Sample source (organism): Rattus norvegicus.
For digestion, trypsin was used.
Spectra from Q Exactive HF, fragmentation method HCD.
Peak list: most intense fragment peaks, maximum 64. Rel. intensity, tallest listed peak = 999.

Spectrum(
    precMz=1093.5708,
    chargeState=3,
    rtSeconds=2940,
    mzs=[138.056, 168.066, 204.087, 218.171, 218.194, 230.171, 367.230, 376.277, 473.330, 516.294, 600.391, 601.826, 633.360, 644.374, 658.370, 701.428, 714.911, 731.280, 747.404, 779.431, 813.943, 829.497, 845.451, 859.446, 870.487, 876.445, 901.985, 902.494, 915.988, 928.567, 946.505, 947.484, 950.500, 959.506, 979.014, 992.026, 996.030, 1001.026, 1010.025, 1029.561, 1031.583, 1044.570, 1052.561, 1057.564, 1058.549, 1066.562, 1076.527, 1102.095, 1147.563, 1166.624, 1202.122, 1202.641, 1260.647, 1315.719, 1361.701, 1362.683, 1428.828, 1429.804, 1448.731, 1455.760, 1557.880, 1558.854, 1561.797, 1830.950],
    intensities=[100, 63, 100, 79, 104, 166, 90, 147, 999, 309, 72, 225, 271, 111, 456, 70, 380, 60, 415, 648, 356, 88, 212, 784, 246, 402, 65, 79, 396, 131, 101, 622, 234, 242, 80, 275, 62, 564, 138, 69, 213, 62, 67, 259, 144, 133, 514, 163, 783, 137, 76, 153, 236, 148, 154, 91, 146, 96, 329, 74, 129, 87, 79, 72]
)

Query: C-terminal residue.
K, that is, lysine.

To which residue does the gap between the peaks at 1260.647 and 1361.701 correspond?
A residue mass of 101.048, that of threonine (T), matches the observed gap of 101.054.

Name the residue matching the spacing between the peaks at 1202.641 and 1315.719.
The peaks are 113.078 apart, matching leucine or isoleucine (L/I) with residue mass 113.084.

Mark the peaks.
- y1, 376.277
- y2, 473.330
- y3, 633.360
- y4, 747.404
- y5, 876.445
- y6, 947.484
- y7, 1076.527
- y8, 1147.563
- y9, 1260.647
- y10, 1361.701
- y11, 1448.731
- b5, 1031.583
- b5^2, 516.294
- b7, 1202.641
- b7^2, 601.826
- b8, 1315.719
- b8^2, 658.370
- b9^2, 714.911
- b10^2, 779.431
- b11^2, 859.446
- b12^2, 915.988
- b13^2, 959.506
- b14^2, 1010.025
- b15^2, 1066.562
- b16^2, 1102.095
- b18^2, 1202.122
- b13-18^2, 950.500
- b14-18^2, 1001.026
- b15-18^2, 1057.564
- tag ion, 230.171

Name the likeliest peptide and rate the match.
(+229.16)-K(+229.16)AEEDGNLLEC(+57.02)ISTLAEAENC(+57.02)PK(+229.16)
P(correct): 99%
Other possibilities: none close

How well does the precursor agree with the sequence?
The calculated m/z comes out at 1093.5666, for an error of +3.9 ppm.

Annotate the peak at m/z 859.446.
At m/z 859.446: b11^2, corresponding to the first 11 residues (KAEEDGNLLEC), charge 2+.

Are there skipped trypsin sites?
Count: 1. Location: after K1.